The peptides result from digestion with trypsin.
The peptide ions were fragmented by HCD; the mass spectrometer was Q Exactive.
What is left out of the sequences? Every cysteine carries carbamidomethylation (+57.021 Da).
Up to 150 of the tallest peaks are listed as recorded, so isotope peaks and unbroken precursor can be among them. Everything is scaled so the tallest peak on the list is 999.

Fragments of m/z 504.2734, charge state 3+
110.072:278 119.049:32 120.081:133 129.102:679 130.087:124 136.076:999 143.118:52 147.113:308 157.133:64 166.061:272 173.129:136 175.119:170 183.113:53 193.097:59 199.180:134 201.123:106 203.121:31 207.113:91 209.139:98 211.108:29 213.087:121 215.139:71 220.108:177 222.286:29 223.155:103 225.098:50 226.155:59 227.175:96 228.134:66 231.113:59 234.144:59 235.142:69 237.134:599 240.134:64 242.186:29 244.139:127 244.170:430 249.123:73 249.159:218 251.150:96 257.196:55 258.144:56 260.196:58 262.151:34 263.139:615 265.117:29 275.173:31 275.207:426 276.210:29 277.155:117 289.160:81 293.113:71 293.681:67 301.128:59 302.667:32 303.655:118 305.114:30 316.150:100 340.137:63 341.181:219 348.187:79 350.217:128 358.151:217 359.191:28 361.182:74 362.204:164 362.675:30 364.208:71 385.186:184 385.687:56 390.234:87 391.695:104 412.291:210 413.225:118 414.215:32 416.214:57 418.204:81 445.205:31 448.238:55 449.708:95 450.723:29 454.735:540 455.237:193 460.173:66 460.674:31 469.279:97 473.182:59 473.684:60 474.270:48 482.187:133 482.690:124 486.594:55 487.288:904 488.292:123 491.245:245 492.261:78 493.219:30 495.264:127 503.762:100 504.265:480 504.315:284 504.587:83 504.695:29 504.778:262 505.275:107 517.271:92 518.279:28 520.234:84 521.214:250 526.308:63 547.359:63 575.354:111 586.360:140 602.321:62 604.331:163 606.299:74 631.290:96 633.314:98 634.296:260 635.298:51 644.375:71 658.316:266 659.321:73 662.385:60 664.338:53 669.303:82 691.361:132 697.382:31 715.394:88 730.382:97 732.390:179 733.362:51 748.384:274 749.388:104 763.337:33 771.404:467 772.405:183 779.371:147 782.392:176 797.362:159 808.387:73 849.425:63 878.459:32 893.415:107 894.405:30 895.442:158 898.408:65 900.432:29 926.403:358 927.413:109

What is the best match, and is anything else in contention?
{"KVAIYSTGSLESQK": "99%"}

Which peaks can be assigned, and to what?
147.113: y_1 | 275.173: y_2 | 362.204: y_3 | 491.245: y_4 | 604.331: y_5 | 302.667: y_5^2 | 691.361: y_6 | 748.384: y_7 | 849.425: y_8 | 412.291: b_4 | 575.354: b_5 | 662.385: b_6 | 129.102: y_1-H2O | 130.087: y_1-NH3 | 258.144: y_2-NH3 | 416.214: y_8-H2O^2 | 633.314: y_12-H2O^2 | 644.375: b_6-H2O | 547.359: a_5 | 136.076: Imm-Y | 749.388: y_7+i
Looks chimeric with: GYHYIYEVPDKK [z=3] - 275.207: y_2 | 358.151: b_3 | 390.234: y_3 | 487.288: y_4 | 521.214: b_4 | 634.296: b_5 | 715.394: y_6 | 797.362: b_6 | 878.459: y_7 | 926.403: b_7